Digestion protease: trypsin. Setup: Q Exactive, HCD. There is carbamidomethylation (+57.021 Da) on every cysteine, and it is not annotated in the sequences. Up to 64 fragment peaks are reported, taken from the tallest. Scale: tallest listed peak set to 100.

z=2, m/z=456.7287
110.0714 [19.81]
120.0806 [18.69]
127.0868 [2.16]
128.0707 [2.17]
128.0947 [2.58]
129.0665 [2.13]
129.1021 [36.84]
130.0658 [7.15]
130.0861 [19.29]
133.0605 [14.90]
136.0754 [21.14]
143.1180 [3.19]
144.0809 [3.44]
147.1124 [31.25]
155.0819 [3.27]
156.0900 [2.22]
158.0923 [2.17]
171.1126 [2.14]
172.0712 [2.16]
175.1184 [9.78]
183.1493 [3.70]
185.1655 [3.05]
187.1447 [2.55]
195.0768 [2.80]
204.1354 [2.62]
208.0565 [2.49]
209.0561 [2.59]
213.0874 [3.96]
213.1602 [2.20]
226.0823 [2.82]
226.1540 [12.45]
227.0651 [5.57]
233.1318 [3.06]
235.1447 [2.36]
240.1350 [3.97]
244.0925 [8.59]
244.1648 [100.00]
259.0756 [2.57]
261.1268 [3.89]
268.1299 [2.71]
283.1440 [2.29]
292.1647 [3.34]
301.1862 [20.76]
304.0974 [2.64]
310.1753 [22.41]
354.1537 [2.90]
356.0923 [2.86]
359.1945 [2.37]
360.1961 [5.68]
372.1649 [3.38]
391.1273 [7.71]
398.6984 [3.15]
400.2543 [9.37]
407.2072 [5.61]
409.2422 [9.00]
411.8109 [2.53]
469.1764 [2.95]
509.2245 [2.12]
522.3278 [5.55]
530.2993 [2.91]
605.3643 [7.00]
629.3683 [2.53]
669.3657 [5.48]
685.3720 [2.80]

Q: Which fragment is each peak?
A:
* 147.1124 = y1
* 310.1753 = y2
* 409.2422 = y3
* 522.3278 = y4
* 669.3657 = y5
* 244.0925 = b2
* 391.1273 = b3
* 129.1021 = y1-H2O
* 130.0861 = y1-NH3
* 292.1647 = y2-H2O
* 605.3643 = y5-CH4SO
* 226.0823 = b2-H2O
* 227.0651 = b2-NH3
* 360.1961 = int(M(ox)IV)
* 136.0754 = imm Y

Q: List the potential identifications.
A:
- DQM(ox)IVYK | near certain

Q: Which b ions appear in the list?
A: b2 and b3.